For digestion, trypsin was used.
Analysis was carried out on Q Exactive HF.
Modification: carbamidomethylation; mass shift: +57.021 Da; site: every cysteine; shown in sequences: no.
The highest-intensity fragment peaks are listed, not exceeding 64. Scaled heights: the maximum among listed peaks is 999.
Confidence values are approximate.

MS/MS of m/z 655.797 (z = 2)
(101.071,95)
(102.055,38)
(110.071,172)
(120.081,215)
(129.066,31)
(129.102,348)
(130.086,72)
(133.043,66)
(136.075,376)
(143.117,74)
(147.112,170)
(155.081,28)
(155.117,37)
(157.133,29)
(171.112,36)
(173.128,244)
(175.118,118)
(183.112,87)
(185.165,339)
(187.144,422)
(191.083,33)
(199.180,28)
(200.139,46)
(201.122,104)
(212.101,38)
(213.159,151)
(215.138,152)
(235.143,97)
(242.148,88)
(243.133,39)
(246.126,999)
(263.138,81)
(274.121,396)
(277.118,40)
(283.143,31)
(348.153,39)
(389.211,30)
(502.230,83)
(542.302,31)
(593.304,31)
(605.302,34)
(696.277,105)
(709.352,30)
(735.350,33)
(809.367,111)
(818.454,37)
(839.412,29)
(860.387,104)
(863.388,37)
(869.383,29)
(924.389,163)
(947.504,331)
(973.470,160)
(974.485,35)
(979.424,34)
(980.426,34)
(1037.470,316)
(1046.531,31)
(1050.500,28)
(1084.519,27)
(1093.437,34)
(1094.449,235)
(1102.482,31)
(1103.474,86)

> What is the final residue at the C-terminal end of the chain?
Lysine [K].

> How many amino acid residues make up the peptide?
Residue count: 10.

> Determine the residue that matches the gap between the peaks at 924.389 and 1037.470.
Gap 113.081: leucine or isoleucine (L/I), residue mass 113.084.

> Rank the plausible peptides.
CIIDICM[Oxidation]NQK (99%)

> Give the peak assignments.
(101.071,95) Imm-Q
(102.055,38) ?
(110.071,172) ?
(120.081,215) ?
(129.066,31) ?
(129.102,348) y1-H2O
(130.086,72) y1-NH3
(133.043,66) a1
(136.075,376) ?
(143.117,74) ?
(147.112,170) y1
(155.081,28) ?
(155.117,37) ?
(157.133,29) ?
(171.112,36) ?
(173.128,244) ?
(175.118,118) ?
(183.112,87) ?
(185.165,339) ?
(187.144,422) ?
(191.083,33) ?
(199.180,28) ?
(200.139,46) ?
(201.122,104) ?
(212.101,38) ?
(213.159,151) ?
(215.138,152) ?
(235.143,97) ?
(242.148,88) ?
(243.133,39) ?
(246.126,999) a2
(263.138,81) ?
(274.121,396) b2
(277.118,40) ?
(283.143,31) ?
(348.153,39) ?
(389.211,30) y3
(502.230,83) b4
(542.302,31) ?
(593.304,31) ?
(605.302,34) ?
(696.277,105) y5
(709.352,30) ?
(735.350,33) ?
(809.367,111) y6
(818.454,37) ?
(839.412,29) ?
(860.387,104) y7-CH4SO
(863.388,37) ?
(869.383,29) ?
(924.389,163) y7
(947.504,331) ?
(973.470,160) y8-CH4SO
(974.485,35) ?
(979.424,34) ?
(980.426,34) ?
(1037.470,316) y8
(1046.531,31) ?
(1050.500,28) ?
(1084.519,27) ?
(1093.437,34) ?
(1094.449,235) ?
(1102.482,31) ?
(1103.474,86) ?

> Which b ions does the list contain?
b2 and b4.

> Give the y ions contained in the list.
y1, y3, y5, y6, y7 and y8.

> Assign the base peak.
At m/z 246.126 the ion is a2, which denotes the first 2 residues (CI), charge 1+, minus CO.